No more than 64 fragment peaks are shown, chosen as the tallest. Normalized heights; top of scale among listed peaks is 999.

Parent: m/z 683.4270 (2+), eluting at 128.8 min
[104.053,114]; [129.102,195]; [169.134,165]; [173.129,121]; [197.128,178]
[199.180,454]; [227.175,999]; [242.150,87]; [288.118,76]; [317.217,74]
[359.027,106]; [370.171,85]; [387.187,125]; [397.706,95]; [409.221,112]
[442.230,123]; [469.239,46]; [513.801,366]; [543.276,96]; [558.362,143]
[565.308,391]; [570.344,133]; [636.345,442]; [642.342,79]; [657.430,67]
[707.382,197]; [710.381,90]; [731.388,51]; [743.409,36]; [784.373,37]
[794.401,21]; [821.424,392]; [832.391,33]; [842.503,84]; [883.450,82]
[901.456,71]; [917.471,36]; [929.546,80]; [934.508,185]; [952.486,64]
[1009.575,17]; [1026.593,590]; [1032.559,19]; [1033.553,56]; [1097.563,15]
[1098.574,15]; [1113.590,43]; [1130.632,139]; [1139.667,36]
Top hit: ILIPSNAVGAIIGK
Match probability: 99%
Modifications: none
Molecular formula: C63H112N16O17
Monoisotopic mass: 1364.8391 Da
Bonds covered: 7 of 13
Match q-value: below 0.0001
Protein: K Homology domain-containing protein (nova-1, A0A4V0ILI5)
Taxon: Caenorhabditis elegans
Neutral mass: 1364.839 Da
Residues the ladder does not order: N6-A7, G9-I11, I12-K14
Explained peaks: 129.102 -> y1-H2O | 199.180 -> a2 | 227.175 -> b2 | 242.150 -> internal-GAI | 317.217 -> y3 | 370.171 -> internal-PSNA | 469.239 -> internal-PSNAV | 513.801 -> y11++ | 558.362 -> y6 | 570.344 -> y12++ | 657.430 -> y7 | 842.503 -> y9 | 929.546 -> y10 | 1009.575 -> y11-NH3 | 1026.593 -> y11 | 1139.667 -> y12

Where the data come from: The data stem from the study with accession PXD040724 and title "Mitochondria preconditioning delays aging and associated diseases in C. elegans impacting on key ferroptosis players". This sample is of Caenorhabditis elegans origin. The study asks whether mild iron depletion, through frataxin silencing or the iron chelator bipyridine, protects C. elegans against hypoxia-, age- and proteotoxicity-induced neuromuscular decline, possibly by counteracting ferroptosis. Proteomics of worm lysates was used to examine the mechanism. Experimental condition: material: whole worms; extract: tryptic digest of worm lysate. enzyme=trypsin. The mass spectrometer used for acquisition was Q Exactive.